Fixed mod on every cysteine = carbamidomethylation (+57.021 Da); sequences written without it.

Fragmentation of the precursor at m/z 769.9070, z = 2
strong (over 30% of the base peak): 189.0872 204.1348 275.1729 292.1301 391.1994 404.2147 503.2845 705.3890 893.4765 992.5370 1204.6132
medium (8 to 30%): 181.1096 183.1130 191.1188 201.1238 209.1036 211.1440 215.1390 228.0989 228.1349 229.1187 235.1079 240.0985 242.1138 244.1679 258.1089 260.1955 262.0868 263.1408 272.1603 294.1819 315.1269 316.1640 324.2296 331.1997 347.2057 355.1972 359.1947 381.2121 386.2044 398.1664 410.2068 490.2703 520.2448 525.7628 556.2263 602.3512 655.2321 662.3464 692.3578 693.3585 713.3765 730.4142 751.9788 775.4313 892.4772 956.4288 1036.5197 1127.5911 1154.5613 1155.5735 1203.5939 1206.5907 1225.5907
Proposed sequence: TSSTGLVYQVVEAGK
How sure: 0.99
Formula: C67H111N17O24
Mass error: +0.4 ppm
Matched intensity: 47%
Bond coverage: 9 of 14
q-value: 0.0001
Neutral mass: 1537.799 Da
Order taken from the database: T1-S2, S3-L6, G14-K15
Assigned peaks:
189.0872 → b(2)
204.1348 → y(2)
258.1089 → b(3)-H2O
272.1603 → internal-TGL
275.1729 → y(3)
359.1947 → internal-STGL
386.2044 → y(4)-H2O
391.1994 → internal-VYQ
404.2147 → y(4)
490.2703 → internal-VYQV
503.2845 → y(5)
602.3512 → y(6)
713.3765 → y(7)-NH3
730.4142 → y(7)
893.4765 → y(8)
992.5370 → y(9)

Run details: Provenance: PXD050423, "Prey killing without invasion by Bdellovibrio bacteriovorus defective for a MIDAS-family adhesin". The sample: organism: Escherichia coli prey with Bdellovibrio bacteriovorus predator; strain: B. bacteriovorus HD100 Δbd0875 on E. coli S17-1; material: empty bdelloplasts enriched by Percoll gradient; genotype: predator deletion of bd0875 (MIDAS adhesin). For digestion, trypsin was used. Acquisition details: instrument Q Exactive, fragmentation HCD.